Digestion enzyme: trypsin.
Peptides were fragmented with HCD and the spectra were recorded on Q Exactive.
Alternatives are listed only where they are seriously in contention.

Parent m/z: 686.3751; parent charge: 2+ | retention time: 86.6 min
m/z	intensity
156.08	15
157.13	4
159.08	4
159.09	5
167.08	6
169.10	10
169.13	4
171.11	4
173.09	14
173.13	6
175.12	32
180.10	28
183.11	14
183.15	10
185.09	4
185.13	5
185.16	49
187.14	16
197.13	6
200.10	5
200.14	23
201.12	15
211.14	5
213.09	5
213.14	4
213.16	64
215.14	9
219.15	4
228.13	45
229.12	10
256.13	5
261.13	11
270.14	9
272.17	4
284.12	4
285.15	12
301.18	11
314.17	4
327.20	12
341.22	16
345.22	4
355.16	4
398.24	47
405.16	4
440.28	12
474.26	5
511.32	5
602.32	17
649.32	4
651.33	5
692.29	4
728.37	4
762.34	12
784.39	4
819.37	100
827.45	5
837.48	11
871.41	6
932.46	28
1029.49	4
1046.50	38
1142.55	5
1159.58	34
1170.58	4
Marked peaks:
internal IG: 171.11
y1: 175.12
a2: 185.16
internal LN-CO: 200.14
b2: 213.16
internal LN: 228.13
internal NIG: 285.15
internal VLN: 327.20
internal LNI: 341.22
y3: 345.22
internal LNIG: 398.24
b4: 440.28
y4: 474.26
y6: 602.32
y8: 819.37
y9: 932.46
y10: 1046.50
y11-NH3: 1142.55
y11: 1159.58
Proposed peptides:
* IVLNIGC(+57.02)GAEAVR - 99%
Calculated monoisotopic mass: 1370.7340 Da
Bonds covered: 8 of 12
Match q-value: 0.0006
Precursor neutral mass: 1370.736 Da
Residues the ladder does not order: I1-V2, G6-C7, G8-A9, A11-V12